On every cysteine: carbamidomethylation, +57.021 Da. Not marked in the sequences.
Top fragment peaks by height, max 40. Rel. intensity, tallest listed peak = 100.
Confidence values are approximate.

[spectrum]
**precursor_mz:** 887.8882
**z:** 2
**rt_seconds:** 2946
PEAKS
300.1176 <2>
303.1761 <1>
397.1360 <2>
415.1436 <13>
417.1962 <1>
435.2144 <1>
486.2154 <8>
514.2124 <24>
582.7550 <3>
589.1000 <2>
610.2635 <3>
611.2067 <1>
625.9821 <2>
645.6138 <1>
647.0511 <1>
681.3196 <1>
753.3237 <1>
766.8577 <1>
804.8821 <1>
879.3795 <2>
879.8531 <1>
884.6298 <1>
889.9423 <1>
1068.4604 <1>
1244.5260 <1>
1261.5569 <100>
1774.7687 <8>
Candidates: {"DPSDVPPENENFMQR": "high"}
Modified residues: none | Calculated monoisotopic mass: 1773.7628 Da | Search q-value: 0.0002 | Precursor neutral mass: 1773.762 Da
Peak annotations:
300.1176 b3
303.1761 y2
397.1360 b4-18
415.1436 b4
486.2154 a5
514.2124 b5
582.7550 y9^2
879.3795 parent-17^2
1244.5260 y10-17
1261.5569 y10
1774.7687 parent

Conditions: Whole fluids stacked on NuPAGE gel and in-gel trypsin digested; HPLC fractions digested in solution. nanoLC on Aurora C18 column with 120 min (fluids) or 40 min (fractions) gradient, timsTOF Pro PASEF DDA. Protein cleavage by trypsin. Acquisition instrument: timsTOF Pro.